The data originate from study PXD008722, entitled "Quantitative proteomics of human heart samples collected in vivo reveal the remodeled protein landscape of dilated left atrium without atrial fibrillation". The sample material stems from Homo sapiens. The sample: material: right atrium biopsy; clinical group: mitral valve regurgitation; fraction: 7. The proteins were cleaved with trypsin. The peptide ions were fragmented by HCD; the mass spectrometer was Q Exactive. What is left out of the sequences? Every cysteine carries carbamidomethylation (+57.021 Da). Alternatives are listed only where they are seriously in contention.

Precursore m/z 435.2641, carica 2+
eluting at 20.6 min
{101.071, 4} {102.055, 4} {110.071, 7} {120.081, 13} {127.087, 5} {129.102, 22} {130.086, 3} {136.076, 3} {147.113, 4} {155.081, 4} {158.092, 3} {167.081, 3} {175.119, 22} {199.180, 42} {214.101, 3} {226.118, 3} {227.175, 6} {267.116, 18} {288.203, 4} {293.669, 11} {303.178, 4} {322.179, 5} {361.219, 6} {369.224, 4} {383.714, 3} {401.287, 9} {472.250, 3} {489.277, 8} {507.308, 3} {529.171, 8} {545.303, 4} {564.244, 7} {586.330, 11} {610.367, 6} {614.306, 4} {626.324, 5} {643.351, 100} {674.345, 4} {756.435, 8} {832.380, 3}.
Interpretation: LIGPQSVR
Assignment confidence: 0.99
Modified residues: none
Precursor error: +0.7 ppm
Explained intensity: 63%
Cleavages seen: 6 of 7
From protein: Nebulin-related-anchoring protein (NRAP, Q86VF7)
Position in protein: 1319-1326
Measured neutral mass: 868.514 Da
Residues whose order the peaks leave open: S6-V7
Interpreted peaks:
immonium Q	101.071
GP-28 internal	127.087
GP internal	155.081
y1-17	158.092
y1	175.119
a2	199.180
PQ internal	226.118
b2	227.175
y5^2	293.669
y6^2	322.179
y3	361.219
y4-17	472.250
y4	489.277
y5	586.330
y6-17	626.324
y6	643.351
y7	756.435